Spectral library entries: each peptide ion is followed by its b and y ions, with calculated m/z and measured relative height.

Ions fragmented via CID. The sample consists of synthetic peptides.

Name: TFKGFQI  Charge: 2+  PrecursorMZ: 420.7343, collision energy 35
BEGIN PEAKS
mz:709.367; y:100; ann:b6
mz:355.187; y:82; ann:b6^2+
mz:592.345; y:67; ann:y5
mz:249.123; y:30; ann:b2
mz:132.102; y:20; ann:y1
mz:581.308; y:14; ann:b5
mz:377.218; y:9; ann:b3
mz:260.160; y:7; ann:y2
mz:464.250; y:4; ann:y4
mz:739.414; y:3; ann:y6
mz:407.229; y:2; ann:y3
mz:434.240; y:1; ann:b4
mz:370.211; y:1; ann:y6^2+
mz:291.158; y:1; ann:b5^2+
mz:296.676; y:1; ann:y5^2+
END PEAKS

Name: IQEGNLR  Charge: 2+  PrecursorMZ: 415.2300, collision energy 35
BEGIN PEAKS
mz:588.310; y:100; ann:y5
mz:242.150; y:32; ann:b2
mz:459.267; y:16; ann:y4
mz:358.688; y:14; ann:y6^2+
mz:371.193; y:8; ann:b3
mz:716.369; y:4; ann:y6
mz:175.119; y:1; ann:y1
mz:288.203; y:1; ann:y2
mz:655.341; y:1; ann:b6
mz:402.246; y:1; ann:y3
mz:428.214; y:1; ann:b4
mz:542.257; y:1; ann:b5
mz:230.137; y:1; ann:y4^2+
END PEAKS

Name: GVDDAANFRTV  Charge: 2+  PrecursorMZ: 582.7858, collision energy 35
BEGIN PEAKS
mz:524.246; y:100; ann:b10^2+
mz:636.346; y:94; ann:y5
mz:707.383; y:87; ann:y6
mz:946.438; y:86; ann:b9
mz:522.303; y:79; ann:y4
mz:375.235; y:74; ann:y3
mz:529.225; y:48; ann:b6
mz:504.741; y:47; ann:y9^2+
mz:458.188; y:46; ann:b5
mz:219.134; y:38; ann:y2
mz:1008.474; y:32; ann:y9
mz:643.268; y:25; ann:b7
mz:778.421; y:23; ann:y7
mz:790.337; y:22; ann:b8
mz:893.448; y:18; ann:y8
mz:473.723; y:18; ann:b9^2+
mz:387.151; y:13; ann:b4
mz:272.124; y:10; ann:b3
mz:1047.485; y:6; ann:b10
mz:554.275; y:5; ann:y10^2+
mz:447.227; y:2; ann:y8^2+
mz:354.195; y:1; ann:y6^2+
mz:318.677; y:1; ann:y5^2+
END PEAKS

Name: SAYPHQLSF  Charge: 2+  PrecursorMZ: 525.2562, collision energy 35
BEGIN PEAKS
mz:446.222; y:100; ann:y7^2+
mz:728.373; y:81; ann:y6
mz:891.436; y:35; ann:y7
mz:884.426; y:32; ann:b8
mz:797.394; y:31; ann:b7
mz:253.118; y:21; ann:y2
mz:322.140; y:18; ann:b3
mz:442.717; y:15; ann:b8^2+
mz:166.086; y:14; ann:y1
mz:159.076; y:5; ann:b2
mz:494.261; y:4; ann:y4
mz:684.310; y:4; ann:b6
mz:631.320; y:3; ann:y5
mz:481.740; y:3; ann:y8^2+
mz:556.251; y:3; ann:b5
mz:399.201; y:2; ann:b7^2+
mz:366.202; y:1; ann:y3
mz:419.193; y:1; ann:b4
mz:364.690; y:1; ann:y6^2+
mz:962.473; y:1; ann:y8
mz:316.164; y:1; ann:y5^2+
END PEAKS

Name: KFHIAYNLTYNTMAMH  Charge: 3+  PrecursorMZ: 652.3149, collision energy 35
BEGIN PEAKS
mz:544.798; y:100; ann:b9^2+
mz:494.274; y:69; ann:b8^2+
mz:867.349; y:59; ann:y7
mz:626.330; y:57; ann:b10^2+
mz:704.285; y:46; ann:y6
mz:900.434; y:34; ann:b15^2+
mz:968.396; y:33; ann:y8
mz:590.242; y:29; ann:y5
mz:683.351; y:25; ann:b11^2+
mz:733.875; y:20; ann:b12^2+
mz:489.195; y:16; ann:y4
mz:437.732; y:14; ann:b7^2+
mz:799.395; y:12; ann:b13^2+
mz:987.541; y:12; ann:b8
mz:1088.589; y:10; ann:b9
mz:874.457; y:10; ann:b7
mz:597.351; y:10; ann:b5
mz:760.414; y:10; ann:b6
mz:526.314; y:9; ann:b4
mz:834.914; y:9; ann:b14^2+
mz:598.265; y:8; ann:y10^2+
mz:358.154; y:8; ann:y3
mz:434.178; y:7; ann:y7^2+
mz:541.244; y:6; ann:y9^2+
mz:840.387; y:6; ann:y14^2+
mz:484.702; y:6; ann:y8^2+
mz:413.230; y:6; ann:b3
mz:913.921; y:5; ann:y15^2+
mz:679.797; y:5; ann:y11^2+
mz:715.316; y:4; ann:y12^2+
mz:771.858; y:4; ann:y13^2+
mz:287.117; y:3; ann:y2
mz:1081.480; y:3; ann:y9
mz:380.711; y:3; ann:b6^2+
mz:276.171; y:2; ann:b2
mz:245.101; y:2; ann:y4^2+
mz:1251.652; y:2; ann:b10
mz:207.118; y:1; ann:b3^2+
mz:1195.523; y:1; ann:y10
mz:299.179; y:1; ann:b5^2+
mz:1365.695; y:1; ann:b11
mz:1466.743; y:1; ann:b12
mz:1358.587; y:1; ann:y11
END PEAKS

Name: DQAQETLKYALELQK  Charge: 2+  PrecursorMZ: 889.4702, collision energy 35
BEGIN PEAKS
mz:831.957; y:100; ann:y14^2+
mz:767.927; y:66; ann:y13^2+
mz:864.483; y:63; ann:y7
mz:1206.709; y:42; ann:y10
mz:992.578; y:42; ann:y8
mz:1335.752; y:28; ann:y11
mz:701.419; y:25; ann:y6
mz:1105.662; y:25; ann:y9
mz:1390.685; y:23; ann:b12
mz:1077.521; y:17; ann:b9
mz:1148.558; y:16; ann:b10
mz:630.382; y:16; ann:y5
mz:1261.642; y:16; ann:b11
mz:388.255; y:15; ann:y3
mz:1503.769; y:15; ann:b13
mz:517.298; y:14; ann:y4
mz:786.363; y:13; ann:b7
mz:732.409; y:12; ann:y12^2+
mz:1631.828; y:8; ann:b14
mz:572.231; y:8; ann:b5
mz:1463.810; y:7; ann:y12
mz:695.846; y:7; ann:b12^2+
mz:1534.848; y:6; ann:y13
mz:673.279; y:5; ann:b6
mz:315.130; y:5; ann:b3
mz:631.325; y:4; ann:b11^2+
mz:816.417; y:4; ann:b14^2+
mz:752.388; y:4; ann:b13^2+
mz:668.380; y:3; ann:y11^2+
mz:275.171; y:3; ann:y2
mz:443.188; y:3; ann:b4
mz:914.458; y:3; ann:b8
mz:574.783; y:3; ann:b10^2+
mz:496.792; y:1; ann:y8^2+
mz:539.264; y:1; ann:b9^2+
mz:553.334; y:1; ann:y9^2+
mz:244.093; y:1; ann:b2
END PEAKS

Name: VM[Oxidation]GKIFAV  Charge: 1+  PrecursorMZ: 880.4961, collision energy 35
BEGIN PEAKS
mz:763.417; y:100; ann:b7
mz:692.380; y:64; ann:b6
mz:545.312; y:43; ann:b5
mz:432.228; y:20; ann:b4
mz:634.392; y:19; ann:y6
mz:781.428; y:8; ann:y7
mz:577.371; y:2; ann:y5
mz:304.133; y:2; ann:b3
mz:449.276; y:1; ann:y4
mz:336.192; y:1; ann:y3
mz:247.111; y:1; ann:b2
END PEAKS

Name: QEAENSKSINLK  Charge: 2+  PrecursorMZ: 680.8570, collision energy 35
BEGIN PEAKS
mz:552.306; y:100; ann:y10^2+
mz:1214.601; y:68; ann:b11
mz:1232.648; y:50; ann:y11
mz:374.240; y:39; ann:y3
mz:616.828; y:39; ann:y11^2+
mz:487.324; y:37; ann:y4
mz:607.804; y:28; ann:b11^2+
mz:659.263; y:27; ann:b6
mz:987.474; y:25; ann:b9
mz:1103.605; y:23; ann:y10
mz:874.390; y:15; ann:b8
mz:258.108; y:13; ann:b2
mz:1101.517; y:8; ann:b10
mz:702.451; y:5; ann:y6
mz:572.231; y:5; ann:b5
mz:551.262; y:4; ann:b10^2+
mz:260.197; y:4; ann:y2
mz:458.188; y:3; ann:b4
mz:574.356; y:3; ann:y5
mz:494.241; y:2; ann:b9^2+
mz:789.483; y:2; ann:y7
mz:452.267; y:1; ann:y8^2+
mz:395.245; y:1; ann:y7^2+
mz:329.146; y:1; ann:b3
mz:394.183; y:1; ann:b7^2+
mz:903.526; y:1; ann:y8
mz:1032.568; y:1; ann:y9
END PEAKS

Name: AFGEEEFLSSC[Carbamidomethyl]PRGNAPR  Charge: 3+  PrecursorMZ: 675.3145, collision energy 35
BEGIN PEAKS
mz:903.415; y:100; ann:y16^2+
mz:810.330; y:41; ann:b7
mz:810.383; y:41; ann:y14^2+
mz:551.265; y:38; ann:y10^2+
mz:745.862; y:26; ann:y13^2+
mz:607.807; y:22; ann:y11^2+
mz:464.233; y:17; ann:y8^2+
mz:507.749; y:14; ann:y9^2+
mz:874.905; y:11; ann:y15^2+
mz:663.262; y:7; ann:b6
mz:923.415; y:7; ann:b8
mz:384.217; y:6; ann:y7^2+
mz:681.341; y:6; ann:y12^2+
mz:534.219; y:3; ann:b5
mz:219.113; y:3; ann:b2
mz:405.177; y:3; ann:b4
mz:276.134; y:2; ann:b3
mz:1010.447; y:2; ann:b9
mz:1097.479; y:2; ann:b10
mz:514.273; y:1; ann:y5
mz:927.458; y:1; ann:y8
mz:925.412; y:1; ann:b17^2+
mz:876.886; y:1; ann:b16^2+
mz:1257.509; y:1; ann:b11
mz:841.367; y:1; ann:b15^2+
mz:784.346; y:1; ann:b14^2+
mz:457.252; y:1; ann:y4
mz:976.950; y:1; ann:y17^2+
mz:343.209; y:1; ann:y3
mz:767.427; y:1; ann:y7
mz:670.374; y:1; ann:y6
mz:1101.522; y:1; ann:y10
mz:272.172; y:1; ann:y2
mz:229.130; y:1; ann:y4^2+
END PEAKS

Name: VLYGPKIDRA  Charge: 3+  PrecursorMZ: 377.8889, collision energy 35
BEGIN PEAKS
mz:460.253; y:100; ann:y8^2+
mz:516.795; y:19; ann:y9^2+
mz:213.160; y:16; ann:b2
mz:350.211; y:3; ann:y6^2+
mz:361.183; y:3; ann:y3
mz:474.267; y:2; ann:y4
mz:246.156; y:1; ann:y2
mz:602.362; y:1; ann:y5
mz:658.392; y:1; ann:b6
mz:237.637; y:1; ann:y4^2+
mz:301.685; y:1; ann:y5^2+
mz:530.297; y:1; ann:b5
mz:329.700; y:1; ann:b6^2+
mz:433.245; y:1; ann:b4
mz:181.095; y:1; ann:y3^2+
mz:378.722; y:1; ann:y7^2+
mz:756.436; y:1; ann:y7
mz:443.755; y:1; ann:b8^2+
mz:699.415; y:1; ann:y6
mz:919.500; y:1; ann:y8
END PEAKS